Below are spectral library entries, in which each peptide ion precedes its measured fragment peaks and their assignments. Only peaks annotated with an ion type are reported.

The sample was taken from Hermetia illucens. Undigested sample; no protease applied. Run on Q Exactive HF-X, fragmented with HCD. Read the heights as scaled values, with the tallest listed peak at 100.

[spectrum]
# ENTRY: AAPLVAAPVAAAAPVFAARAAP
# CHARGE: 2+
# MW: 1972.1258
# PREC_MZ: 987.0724
mz,RelativeIntensity,Annotation
169.098,7.4,y2-18
169.133,4.4,int(PV-28)
183.149,12.3,int(PL-28)
197.129,4.8,int(PV)
211.144,22.7,int(PL)
240.135,14.0,b3
268.165,5.2,int(APV)
282.182,6.1,int(APL)
285.156,5.1,int(AAAA)
310.213,20.6,int(PLV)
325.224,6.5,a4
339.203,7.4,int(VAAP)
353.219,16.4,b4
381.250,18.2,int(APLV)
410.240,6.0,int(PVAAA)
424.294,6.7,a5
452.288,24.6,b5
481.277,6.6,int(PVAAAA)
523.324,28.1,b6
566.368,4.9,a7
594.362,12.1,b7
899.512,16.6,y9
970.549,8.6,y10
1041.587,9.5,y11
1112.621,10.1,y12
1183.661,8.5,y13
1282.729,5.7,y14
1379.781,100.0,y15
1450.819,19.2,y16
1521.857,22.4,y17
Confidence: 0.99

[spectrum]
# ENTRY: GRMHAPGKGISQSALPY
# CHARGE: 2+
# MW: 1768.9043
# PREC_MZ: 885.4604
mz,RelativeIntensity,Annotation
214.131,5.0,b2
279.134,100.0,y2
392.218,8.7,y3
482.230,28.3,b4
525.271,17.3,a5
553.267,79.4,b5
654.335,6.7,b13^2
680.852,8.8,b14-18^2
681.345,12.2,b14-17^2
689.855,32.2,b14^2
737.396,8.4,b15-18^2
737.891,13.9,b15-17^2
746.397,38.7,b15^2
835.440,9.5,b8
977.554,5.7,a10
1005.545,7.6,b10
1378.690,6.6,b14
1463.794,22.6,a15
1491.790,23.8,b15
Confidence: 0.99

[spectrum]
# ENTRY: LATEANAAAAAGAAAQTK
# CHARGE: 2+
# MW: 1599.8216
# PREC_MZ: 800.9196
mz,RelativeIntensity,Annotation
129.103,69.4,y1-18
157.134,24.7,a2
185.129,34.7,b2
286.176,30.1,b3
302.135,30.2,int(ATE)
447.257,33.3,y4
518.295,33.0,y5
646.352,56.4,y7
717.388,54.5,y8
788.427,78.2,y9
859.465,100.0,y10
930.499,91.7,y11
1001.541,44.8,y12
1115.588,57.5,y13
1186.612,30.0,y14
Confidence: 0.99